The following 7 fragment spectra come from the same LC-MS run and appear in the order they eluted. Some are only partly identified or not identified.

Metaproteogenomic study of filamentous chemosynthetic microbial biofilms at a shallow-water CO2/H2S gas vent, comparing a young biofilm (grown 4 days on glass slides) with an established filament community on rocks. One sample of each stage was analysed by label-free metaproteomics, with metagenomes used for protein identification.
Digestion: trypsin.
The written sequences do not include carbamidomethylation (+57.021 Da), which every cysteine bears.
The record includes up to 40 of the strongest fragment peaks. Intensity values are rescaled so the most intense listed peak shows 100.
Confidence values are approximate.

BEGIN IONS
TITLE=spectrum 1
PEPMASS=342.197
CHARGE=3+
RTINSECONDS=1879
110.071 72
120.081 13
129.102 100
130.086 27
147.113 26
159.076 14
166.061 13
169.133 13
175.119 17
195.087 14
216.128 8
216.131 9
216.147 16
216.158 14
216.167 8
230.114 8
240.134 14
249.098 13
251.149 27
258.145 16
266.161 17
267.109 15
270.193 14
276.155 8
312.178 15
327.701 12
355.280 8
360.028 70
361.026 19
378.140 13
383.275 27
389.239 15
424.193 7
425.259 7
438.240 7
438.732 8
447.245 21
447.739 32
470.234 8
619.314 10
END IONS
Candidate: unidentified

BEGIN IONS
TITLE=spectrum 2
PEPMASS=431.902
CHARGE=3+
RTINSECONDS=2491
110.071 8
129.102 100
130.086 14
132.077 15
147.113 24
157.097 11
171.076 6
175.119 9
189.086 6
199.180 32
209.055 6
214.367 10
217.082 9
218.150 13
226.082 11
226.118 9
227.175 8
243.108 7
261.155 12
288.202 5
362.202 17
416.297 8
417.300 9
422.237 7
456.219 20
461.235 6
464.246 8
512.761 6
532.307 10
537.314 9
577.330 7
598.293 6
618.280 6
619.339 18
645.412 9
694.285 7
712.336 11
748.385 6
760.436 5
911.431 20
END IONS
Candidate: GVIIAQNHNEAK
Confidence in the match: confident
Chemical formula: C55H92N18O18 | Order not fixed by the main ion series: G1-V2, A5-Q6, N9-E10
Ions assigned: 110.071 immonium H, 129.102 a2, 130.086 y1-NH3, 147.113 y1, 157.097 b2, 199.180 int(II-CO), 218.150 y2, 227.175 int(II), 243.108 int(QN), 456.219 y8^2+, 461.235 y4, 512.761 y9^2+, 598.293 y5, 712.336 y6, 911.431 y8

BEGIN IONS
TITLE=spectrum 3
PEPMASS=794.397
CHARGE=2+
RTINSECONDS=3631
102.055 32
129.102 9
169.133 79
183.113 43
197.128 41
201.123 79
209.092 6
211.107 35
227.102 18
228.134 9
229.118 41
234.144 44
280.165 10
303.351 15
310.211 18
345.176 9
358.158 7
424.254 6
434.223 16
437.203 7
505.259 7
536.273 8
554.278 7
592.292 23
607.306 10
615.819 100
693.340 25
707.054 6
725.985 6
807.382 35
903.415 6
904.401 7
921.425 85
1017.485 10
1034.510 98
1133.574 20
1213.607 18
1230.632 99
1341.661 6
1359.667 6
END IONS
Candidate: not identified

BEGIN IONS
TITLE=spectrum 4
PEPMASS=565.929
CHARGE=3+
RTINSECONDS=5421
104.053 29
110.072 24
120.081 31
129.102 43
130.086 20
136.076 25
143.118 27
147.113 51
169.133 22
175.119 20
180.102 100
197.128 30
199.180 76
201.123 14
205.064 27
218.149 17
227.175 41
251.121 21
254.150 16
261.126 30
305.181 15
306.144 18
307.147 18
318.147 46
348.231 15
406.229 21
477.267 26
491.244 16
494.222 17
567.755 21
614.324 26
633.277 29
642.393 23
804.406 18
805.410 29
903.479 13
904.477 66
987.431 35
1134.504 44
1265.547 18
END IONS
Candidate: not identified

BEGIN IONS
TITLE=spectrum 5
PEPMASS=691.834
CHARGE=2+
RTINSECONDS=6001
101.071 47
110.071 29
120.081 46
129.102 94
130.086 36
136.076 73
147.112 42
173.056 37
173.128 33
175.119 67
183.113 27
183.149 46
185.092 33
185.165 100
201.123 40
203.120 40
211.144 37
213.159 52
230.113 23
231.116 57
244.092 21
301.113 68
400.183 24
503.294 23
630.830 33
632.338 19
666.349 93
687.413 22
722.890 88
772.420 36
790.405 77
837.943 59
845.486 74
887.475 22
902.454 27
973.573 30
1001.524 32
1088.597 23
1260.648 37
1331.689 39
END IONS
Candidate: no confident match

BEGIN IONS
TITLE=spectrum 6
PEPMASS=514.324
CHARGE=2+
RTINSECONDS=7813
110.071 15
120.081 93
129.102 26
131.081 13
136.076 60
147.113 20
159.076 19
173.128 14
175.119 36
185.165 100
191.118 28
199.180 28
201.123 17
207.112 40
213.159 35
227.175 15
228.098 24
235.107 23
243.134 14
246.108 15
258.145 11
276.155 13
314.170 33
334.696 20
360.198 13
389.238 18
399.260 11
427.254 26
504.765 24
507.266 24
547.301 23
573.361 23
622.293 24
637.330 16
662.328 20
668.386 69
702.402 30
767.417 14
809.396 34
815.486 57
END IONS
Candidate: LVIEALIEK
Confidence in the match: fairly confident
Chemical formula: C48H86N10O14 | Order not fixed by the main ion series: L1-V2, A5-L6
Ions assigned: 129.102 y1-H2O, 147.113 y1, 185.165 a2, 213.159 b2, 258.145 y2-H2O, 276.155 y2, 314.170 int(IEA), 389.238 y3, 427.254 int(IEAL), 573.361 y5, 702.402 y6, 815.486 y7

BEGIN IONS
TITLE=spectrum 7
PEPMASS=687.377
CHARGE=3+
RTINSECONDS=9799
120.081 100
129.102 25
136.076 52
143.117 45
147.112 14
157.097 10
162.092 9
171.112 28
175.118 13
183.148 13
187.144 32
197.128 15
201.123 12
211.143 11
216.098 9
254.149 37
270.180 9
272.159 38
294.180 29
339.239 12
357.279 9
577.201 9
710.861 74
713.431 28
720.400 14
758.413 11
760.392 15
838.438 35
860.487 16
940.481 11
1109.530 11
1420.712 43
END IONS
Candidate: none found